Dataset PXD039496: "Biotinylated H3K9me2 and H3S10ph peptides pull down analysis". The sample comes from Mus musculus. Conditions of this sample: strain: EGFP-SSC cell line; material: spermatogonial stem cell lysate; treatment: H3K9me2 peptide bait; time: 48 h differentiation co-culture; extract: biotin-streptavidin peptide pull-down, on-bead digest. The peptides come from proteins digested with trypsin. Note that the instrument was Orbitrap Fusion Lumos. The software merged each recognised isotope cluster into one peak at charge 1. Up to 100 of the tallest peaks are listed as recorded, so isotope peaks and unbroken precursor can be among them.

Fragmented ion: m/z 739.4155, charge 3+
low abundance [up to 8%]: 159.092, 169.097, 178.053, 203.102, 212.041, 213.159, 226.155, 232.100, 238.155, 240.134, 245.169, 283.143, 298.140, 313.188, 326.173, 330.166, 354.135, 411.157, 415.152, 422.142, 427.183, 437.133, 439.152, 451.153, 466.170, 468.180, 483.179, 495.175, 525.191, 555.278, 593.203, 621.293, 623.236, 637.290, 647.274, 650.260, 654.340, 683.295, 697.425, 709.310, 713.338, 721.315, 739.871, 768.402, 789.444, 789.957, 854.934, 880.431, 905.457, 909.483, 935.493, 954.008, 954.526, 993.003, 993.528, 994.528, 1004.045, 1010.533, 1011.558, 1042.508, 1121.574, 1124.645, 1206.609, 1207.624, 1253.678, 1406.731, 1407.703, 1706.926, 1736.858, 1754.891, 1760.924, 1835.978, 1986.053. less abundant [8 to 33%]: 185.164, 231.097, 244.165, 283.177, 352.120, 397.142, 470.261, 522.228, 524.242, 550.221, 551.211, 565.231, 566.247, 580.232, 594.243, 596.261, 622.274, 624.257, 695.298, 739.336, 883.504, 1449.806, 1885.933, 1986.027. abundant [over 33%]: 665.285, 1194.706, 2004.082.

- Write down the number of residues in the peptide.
  Its length is 19 residues.

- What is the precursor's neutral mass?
  A neutral mass of 2215.225 Da follows from (m/z − 1.00728) × 3.

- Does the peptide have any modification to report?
  Nope.

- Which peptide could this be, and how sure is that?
  VIPAEEKPVEIQWVKPEPK
Chance of being right: 0.99
Alternative assignments: n/a

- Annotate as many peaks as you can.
  immonium W 159.092
a2+ 185.164
b2+ 213.159
y2-H2O+ 226.155
y2+ 244.165
y2+ isotope 245.169
internal-PAE 298.140
internal-PAEE 427.183
y4+ 470.261
internal-PAEEK 555.278
y6+ 697.425
y13++ 789.444
y7+ 883.504
y15-H2O++ 909.483
y16++ 954.008
y17-H2O++ 993.528
y8-NH3+ 994.528
y8+ 1011.558
y9+ 1124.645
y10+ 1253.678
y12+ 1449.806
y14+ 1706.926
y15+ 1835.978
y17-H2O+ 1986.053
y17+ 2004.082

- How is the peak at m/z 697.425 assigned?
  Identity of m/z 697.425: y6+ - the last 6 residues (VKPEPK), charge 1+.

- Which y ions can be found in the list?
  y2, y4, y6, y7, y8, y9, y10, y12, y13, y14, y15, y16 and y17.

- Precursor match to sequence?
  m/z (calc) = 739.4157; error = -0.3 ppm.

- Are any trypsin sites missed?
  Missed cleavages: none.